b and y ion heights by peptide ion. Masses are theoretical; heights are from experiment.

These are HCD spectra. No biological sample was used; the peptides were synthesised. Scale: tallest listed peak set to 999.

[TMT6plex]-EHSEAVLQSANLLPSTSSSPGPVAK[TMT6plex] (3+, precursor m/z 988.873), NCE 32
322.221   60 [y4 2+]
350.731   20 [y5 2+]
356.677   30 [b4 2+]
359.213   30 [b1]
376.276   240 [y1]
392.195   220 [b5 2+]
399.258   170 [y6 2+]
441.730   340 [b6 2+]
442.774   40 [y7 2+]
447.313   210 [y2]
496.272   60 [b2]
498.272   210 [b7 2+]
546.381   20 [y3]
562.301   410 [b8 2+]
583.304   40 [b3]
605.817   220 [b9 2+]
641.335   100 [b10 2+]
643.434   170 [y4]
672.372   250 [y12 2+]
698.357   709 [b11 2+]
700.456   130 [y5]
712.346   90 [b4]
728.914   40 [y13 2+]
754.899   999 [b12 2+]
783.383   170 [b5]
797.508   929 [y6]
811.441   50 [b13 2+]
882.452   370 [b6]
884.540   150 [y7]
971.572   110 [y8]
995.536   260 [b7]
997.523   30 [b17 2+]
1058.604   100 [y9]
1123.594   130 [b8]
1159.652   40 [y10]
1210.627   30 [b9]
1246.684   30 [y11]
1281.664   20 [b10]
1343.737   559 [y12]
1395.707   50 [b11]
1456.821   30 [y13]
1508.791   60 [b12]
1621.875   70 [b13]

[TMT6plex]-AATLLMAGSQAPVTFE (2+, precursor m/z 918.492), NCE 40
148.060   50 [y1]
295.129   90 [y2]
301.207   100 [b1]
372.244   130 [b2]
396.177   40 [y3]
473.292   360 [b3]
586.376   669 [b4]
592.298   40 [y5]
699.460   999 [b5]
830.501   400 [b6]
901.538   210 [b7]
958.559   130 [b8]
1045.591   80 [b9]
1173.650   50 [b10]
1244.687   20 [b11]

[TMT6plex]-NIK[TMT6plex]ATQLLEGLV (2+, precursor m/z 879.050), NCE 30
231.170   20 [y2]
344.213   30 [b1]
457.297   20 [b2]
530.318   10 [y5]
557.853   240 [b6 2+]
614.395   500 [b7 2+]
670.937   549 [b8 2+]
735.458   759 [b9 2+]
763.969   999 [b10 2+]
814.555   20 [b3]
820.511   519 [b11 2+]
885.592   20 [b4]
986.640   20 [b5]
1114.698   30 [b6]
1227.782   30 [b7]
1340.867   20 [b8]
1469.909   10 [b9]

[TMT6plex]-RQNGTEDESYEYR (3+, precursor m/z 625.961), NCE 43
175.119   529 [y1]
193.639   60 [b1 2+]
257.669   50 [b2 2+]
314.690   70 [b3 2+]
338.182   999 [y2]
343.201   50 [b4 2+]
386.271   90 [b1]
393.725   60 [b5 2+]
458.246   150 [b6 2+]
467.225   110 [y3]
514.330   40 [b2]
515.759   789 [b7 2+]
580.281   330 [b8 2+]
623.797   280 [b9 2+]
628.373   20 [b3]
630.288   120 [y4]
685.394   10 [b4]
705.328   60 [b10 2+]
717.320   230 [y5]
769.850   80 [b11 2+]
846.363   190 [y6]
851.381   20 [b12 2+]
915.485   20 [b6]
961.390   120 [y7]
1030.511   40 [b7]
1090.432   50 [y8]
1159.554   20 [b8]
1191.480   20 [y9]
1246.586   20 [b9]
1248.501   20 [y10]

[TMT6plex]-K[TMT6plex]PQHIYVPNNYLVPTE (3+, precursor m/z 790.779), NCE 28
148.060   10 [y1]
249.108   170 [y2]
346.161   999 [y3]
445.229   70 [y4]
475.303   20 [b4 2+]
531.845   30 [b5 2+]
587.428   60 [b1]
613.377   90 [b6 2+]
662.911   380 [b7 2+]
768.459   60 [b9 2+]
825.480   280 [b10 2+]
907.012   300 [b11 2+]
963.554   360 [b12 2+]
1013.088   360 [b13 2+]
1062.682   30 [b5]
1225.746   30 [b6]
1324.814   140 [b7]

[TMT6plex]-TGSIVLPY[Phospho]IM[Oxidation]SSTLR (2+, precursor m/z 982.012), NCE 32
175.119   220 [y1]
288.203   80 [y2]
331.218   170 [b1]
388.239   100 [b2]
389.251   80 [y3]
475.271   310 [b3]
476.283   110 [y4]
563.315   80 [y5]
588.355   500 [b4]
687.424   939 [b5]
710.350   30 [y6]
800.508   999 [b6]
1140.590   30 [b8]
1163.517   250 [y9]
1253.674   30 [b9]
1276.601   140 [y10]
1375.669   70 [y11]
1575.785   10 [y13]
1632.807   30 [y14]

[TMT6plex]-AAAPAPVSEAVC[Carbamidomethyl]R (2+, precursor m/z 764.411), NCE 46
175.119   370 [y1]
301.207   999 [b1]
335.150   100 [y2]
372.244   989 [b2]
434.218   60 [y3]
443.282   629 [b3]
505.255   270 [y4]
540.334   110 [b4]
611.371   719 [b5]
634.298   60 [y5]
721.330   100 [y6]
807.493   20 [b7]
820.398   30 [y7]
894.525   20 [b8]
917.451   110 [y8]
988.488   30 [y9]
1023.567   20 [b9]
1085.541   140 [y10]
1156.578   40 [y11]
1227.615   40 [y12]

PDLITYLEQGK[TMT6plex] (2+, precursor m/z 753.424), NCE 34
213.087   639 [b2]
326.171   999 [b3]
376.276   209 [y1]
433.297   407 [y2]
439.255   151 [b4]
540.303   70 [b5]
561.356   349 [y3]
690.398   500 [y4]
703.366   58 [b6]
803.482   395 [y5]
816.450   23 [b7]
945.493   290 [b8]
966.546   244 [y6]
1067.593   360 [y7]
1180.677   46 [y8]

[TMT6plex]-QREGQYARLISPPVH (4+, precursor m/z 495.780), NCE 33
156.077   999 [y1]
255.145   10 [y2]
257.669   20 [b2 2+]
352.198   20 [y3]
358.229   20 [b1]
406.890   140 [b8 3+]
414.730   20 [b5 2+]
444.584   60 [b9 3+]
449.251   30 [y4]
482.279   100 [b10 3+]
511.290   340 [b11 3+]
531.780   20 [b7 2+]
536.283   10 [y5]
543.641   210 [b12 3+]
575.991   230 [b13 3+]
576.830   10 [y10 2+]
609.014   60 [b14 3+]
609.831   20 [b8 2+]
666.373   20 [b9 2+]
722.915   10 [b10 2+]
766.431   60 [b11 2+]